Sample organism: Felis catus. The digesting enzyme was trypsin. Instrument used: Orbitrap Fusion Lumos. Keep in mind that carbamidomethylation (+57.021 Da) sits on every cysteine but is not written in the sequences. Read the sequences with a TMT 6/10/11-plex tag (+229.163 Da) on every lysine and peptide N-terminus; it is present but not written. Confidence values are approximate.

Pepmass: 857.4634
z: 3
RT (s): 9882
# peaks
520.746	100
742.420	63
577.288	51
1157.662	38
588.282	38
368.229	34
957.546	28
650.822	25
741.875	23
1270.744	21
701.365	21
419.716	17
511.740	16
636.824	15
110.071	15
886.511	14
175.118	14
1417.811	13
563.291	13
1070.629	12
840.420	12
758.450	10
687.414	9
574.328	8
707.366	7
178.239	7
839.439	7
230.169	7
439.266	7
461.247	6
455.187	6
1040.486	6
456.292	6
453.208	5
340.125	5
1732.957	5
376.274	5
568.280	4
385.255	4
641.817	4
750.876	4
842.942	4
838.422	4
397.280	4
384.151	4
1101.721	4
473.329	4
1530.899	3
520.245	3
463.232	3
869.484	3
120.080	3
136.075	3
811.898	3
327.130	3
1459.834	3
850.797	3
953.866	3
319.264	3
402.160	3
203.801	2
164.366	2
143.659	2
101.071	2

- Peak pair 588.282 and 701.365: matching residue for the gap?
  The gap equals 113.083 and corresponds to leucine or isoleucine (L/I), which has a residue mass of 113.084.

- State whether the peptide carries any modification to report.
  No modifications to list.

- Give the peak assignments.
  y1 175.118, y5 461.247, y6 574.328, y7 687.414, y8 758.450, y9 886.511, y10 957.546, y11 1070.629, y12 1157.662, y13 1270.744, y14 1417.811, y15 1530.899, y17 1732.957, b4 588.282, b5 701.365, b6 838.422, b6++ 419.716, b7++ 463.232, b8 1040.486, b8++ 520.746, b9++ 577.288, b10++ 650.822, b11++ 707.366, b12++ 750.876, b14++ 842.942, y9-NH3 869.484, b8-H2O++ 511.740, b9-H2O++ 568.280, b10-H2O++ 641.817, b12-H2O++ 741.875, HSD internal 340.125, DIHS internal 453.208, Imm-Q 101.071, Imm-H 110.071, Imm-F 120.080, cleaved tag 230.169

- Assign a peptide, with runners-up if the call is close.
  DGADIHSDLFISIAQALLGGTAR
Assignment confidence: near certain

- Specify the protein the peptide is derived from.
  DnaJ heat shock protein family (Hsp40) member A3 (DNAJA3, A0ABI7WH61), residues 340 to 362.

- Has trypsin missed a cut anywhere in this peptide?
  The peptide contains none.

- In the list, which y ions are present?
  y1, y5, y6, y7, y8, y9, y10, y11, y12, y13, y14, y15 and y17.

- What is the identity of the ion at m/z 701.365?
  The ion at m/z 701.365 is b5, corresponding to the first 5 residues (DGADI), charge 1+.